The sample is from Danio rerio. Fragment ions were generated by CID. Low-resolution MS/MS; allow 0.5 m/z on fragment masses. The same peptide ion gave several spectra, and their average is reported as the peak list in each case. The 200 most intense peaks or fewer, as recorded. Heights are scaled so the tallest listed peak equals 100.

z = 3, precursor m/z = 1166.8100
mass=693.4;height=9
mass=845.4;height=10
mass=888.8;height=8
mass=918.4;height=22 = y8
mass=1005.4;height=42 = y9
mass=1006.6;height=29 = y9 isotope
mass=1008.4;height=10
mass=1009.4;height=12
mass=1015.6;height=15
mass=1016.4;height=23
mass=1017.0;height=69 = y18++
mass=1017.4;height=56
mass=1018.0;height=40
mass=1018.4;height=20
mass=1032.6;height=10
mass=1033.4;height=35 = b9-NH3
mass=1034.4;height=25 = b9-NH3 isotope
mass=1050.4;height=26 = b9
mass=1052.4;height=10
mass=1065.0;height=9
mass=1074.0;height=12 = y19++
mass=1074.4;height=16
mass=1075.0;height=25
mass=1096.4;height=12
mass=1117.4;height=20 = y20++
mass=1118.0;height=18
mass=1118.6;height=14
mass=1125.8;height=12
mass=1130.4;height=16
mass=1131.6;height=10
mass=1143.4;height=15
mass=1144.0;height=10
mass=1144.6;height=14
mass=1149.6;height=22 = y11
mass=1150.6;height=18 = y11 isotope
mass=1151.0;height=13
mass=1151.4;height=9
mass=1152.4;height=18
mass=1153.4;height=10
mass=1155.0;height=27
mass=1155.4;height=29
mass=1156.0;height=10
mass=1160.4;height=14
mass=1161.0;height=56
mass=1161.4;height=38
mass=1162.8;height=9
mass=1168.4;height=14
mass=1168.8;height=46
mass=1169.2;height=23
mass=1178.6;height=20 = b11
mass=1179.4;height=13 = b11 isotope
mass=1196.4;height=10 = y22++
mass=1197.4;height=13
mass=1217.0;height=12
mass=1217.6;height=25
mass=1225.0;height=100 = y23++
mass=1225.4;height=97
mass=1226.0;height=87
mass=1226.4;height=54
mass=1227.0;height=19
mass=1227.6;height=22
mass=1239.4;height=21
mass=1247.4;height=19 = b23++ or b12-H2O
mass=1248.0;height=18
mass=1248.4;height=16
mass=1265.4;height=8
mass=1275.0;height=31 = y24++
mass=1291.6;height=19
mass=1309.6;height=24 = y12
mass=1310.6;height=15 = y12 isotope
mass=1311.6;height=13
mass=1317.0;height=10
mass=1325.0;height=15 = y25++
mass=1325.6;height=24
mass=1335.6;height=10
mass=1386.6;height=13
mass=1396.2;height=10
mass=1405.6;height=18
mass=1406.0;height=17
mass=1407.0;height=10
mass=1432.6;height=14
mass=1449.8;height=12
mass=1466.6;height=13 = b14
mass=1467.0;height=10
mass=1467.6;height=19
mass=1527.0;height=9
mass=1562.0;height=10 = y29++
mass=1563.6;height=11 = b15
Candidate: NFNAGWC[+57.0215]TVGASSNPC[+57.0215]SDTYC[+57.0215]GSSPESEIESK
Conf.: almost certain, 99%
Modifications: carbamidomethylation on C7, carbamidomethylation on C16 and carbamidomethylation on C21; Calculated mass: 3497.4082 Da; Explained intensity: 31%; Stretches of unproven order: N1-N3, A4-C7, C16-Y20, G22-S23, P25-K32